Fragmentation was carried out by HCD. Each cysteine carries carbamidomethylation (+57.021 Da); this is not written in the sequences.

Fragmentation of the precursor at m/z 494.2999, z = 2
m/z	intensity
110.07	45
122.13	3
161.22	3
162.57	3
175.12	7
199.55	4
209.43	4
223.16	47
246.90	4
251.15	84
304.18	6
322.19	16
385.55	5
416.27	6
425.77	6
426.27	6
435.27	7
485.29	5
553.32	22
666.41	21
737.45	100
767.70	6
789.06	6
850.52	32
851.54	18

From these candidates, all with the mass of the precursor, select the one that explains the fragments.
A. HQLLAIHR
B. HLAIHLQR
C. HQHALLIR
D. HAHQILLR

B, peptide HLAIHLQR. Per candidate, the matched b and y ions number 3 for A, 10 for B, 3 for C and 3 for D.

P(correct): 99%
What each peak is:
737.45 → y6
251.15 → b2
223.16 → a2
110.07 → immonium H
850.52 → y7
553.32 → y4
666.41 → y5
322.19 → b3
175.12 → y1
435.27 → b4
426.27 → y7²⁺ iso1
416.27 → y3
425.77 → y7²⁺
304.18 → b3-H2O
485.29 → prec-H2O²⁺